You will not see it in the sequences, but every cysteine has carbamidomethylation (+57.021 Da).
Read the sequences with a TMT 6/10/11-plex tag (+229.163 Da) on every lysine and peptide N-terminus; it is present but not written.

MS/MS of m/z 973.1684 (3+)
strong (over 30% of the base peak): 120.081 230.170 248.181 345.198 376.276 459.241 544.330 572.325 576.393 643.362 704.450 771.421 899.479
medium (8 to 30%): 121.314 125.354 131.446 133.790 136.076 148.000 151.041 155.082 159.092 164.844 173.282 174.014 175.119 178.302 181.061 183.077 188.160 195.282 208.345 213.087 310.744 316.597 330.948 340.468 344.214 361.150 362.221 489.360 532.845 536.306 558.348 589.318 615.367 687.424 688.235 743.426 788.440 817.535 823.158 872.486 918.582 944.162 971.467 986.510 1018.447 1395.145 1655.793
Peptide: DNLAQQSFNM(+15.99)EQANYTIQSLK
Confidence in the match: 99%
Mods: oxidation on M10 | Molecular formula: C120[13C]8H203N31[15N]2O42S | Error: +4.8 ppm | Intensity explained: 65% | From protein: Charged multivesicular body protein 5 (Chmp5, Q9D7S9) | Precursor neutral mass: 2916.483 Da | Stretches of unproven order: F8-Y15
Peak identities:
ion	m/z
y1	376.276
y2	489.360
y3	576.393
y4	704.450
y5	817.535
y6	918.582
b1	345.198
b2	459.241
b3	572.325
b4	643.362
b5	771.421
b6	899.479
b7	986.510
y4-17	687.424
y4-17^2	344.214
a3	544.330
a4	615.367
a5	743.426
immonium F	120.081
immonium Y	136.076
whole tag	230.170

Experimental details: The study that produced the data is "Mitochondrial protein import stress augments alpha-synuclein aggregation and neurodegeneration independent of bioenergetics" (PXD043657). The sample analysed here came from Mus musculus. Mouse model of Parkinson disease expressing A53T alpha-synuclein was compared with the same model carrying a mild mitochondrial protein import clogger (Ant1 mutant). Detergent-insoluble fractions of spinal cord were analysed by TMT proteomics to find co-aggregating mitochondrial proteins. Recorded for this sample: material: spinal cord, Triton X-100 insoluble fraction; extract: 0.5% Triton X-100 insoluble fraction. Protease for the digest: trypsin. The experiment used Orbitrap Fusion Lumos as its mass spectrometer.